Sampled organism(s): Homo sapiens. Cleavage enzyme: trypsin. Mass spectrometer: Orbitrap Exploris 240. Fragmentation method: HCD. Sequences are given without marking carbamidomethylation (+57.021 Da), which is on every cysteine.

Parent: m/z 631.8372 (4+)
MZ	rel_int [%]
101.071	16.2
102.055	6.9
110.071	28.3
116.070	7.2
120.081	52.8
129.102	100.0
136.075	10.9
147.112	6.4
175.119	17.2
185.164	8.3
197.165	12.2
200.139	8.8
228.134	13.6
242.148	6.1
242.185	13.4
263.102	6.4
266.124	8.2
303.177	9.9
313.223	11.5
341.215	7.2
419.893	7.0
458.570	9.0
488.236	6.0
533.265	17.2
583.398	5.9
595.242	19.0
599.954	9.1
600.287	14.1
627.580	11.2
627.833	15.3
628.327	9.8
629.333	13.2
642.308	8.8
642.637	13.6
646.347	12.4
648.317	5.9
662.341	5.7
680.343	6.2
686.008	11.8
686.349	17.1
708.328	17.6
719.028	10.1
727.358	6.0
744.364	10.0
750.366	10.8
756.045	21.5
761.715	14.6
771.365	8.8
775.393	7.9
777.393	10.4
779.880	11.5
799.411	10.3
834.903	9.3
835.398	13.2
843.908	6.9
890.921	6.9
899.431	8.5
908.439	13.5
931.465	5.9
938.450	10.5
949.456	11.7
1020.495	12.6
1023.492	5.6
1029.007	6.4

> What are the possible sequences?
KIQVLQQQADDAEERAERLQR
Conf.: secure, 99%
Could also be: nothing close

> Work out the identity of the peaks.
175.12 is y1 +R, 303.18 is y2 +Q, 629.33 is y10^2+, 419.89 is y10^3+, 744.36 is y12^2+ +DD, 779.88 is y13^2+ +A, 843.91 is y14^2+ +Q, 648.32 is y16^3+ +QQ, 686.01 is y17^3+ +L, 719.03 is y18^3+ +V, 761.72 is y19^3+ +Q, 799.41 is y20^3+ +I, 242.19 is b2 +KI, 771.37 is y13-NH3^2+, 834.90 is y14-H2O^2+, 835.40 is y14-NH3^2+, 899.43 is y15-NH3^2+, 627.58 is parent-NH3^4+, 341.22 is int(IQV), 101.07 is Q immonium, 102.06 is E immonium, 627.83 is parent-NH3^4+ M+1

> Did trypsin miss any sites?
3 left uncut: after K1, R15 and R18.

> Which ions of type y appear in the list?
y1, y2, y10, y12, y13, y14, y16, y17, y18, y19 and y20.

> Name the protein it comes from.
Isoform 2 of Tropomyosin alpha-3 chain (TPM3, P06753-2), residues 13 to 33 (shared; other genes: 1).

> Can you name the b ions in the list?
b2.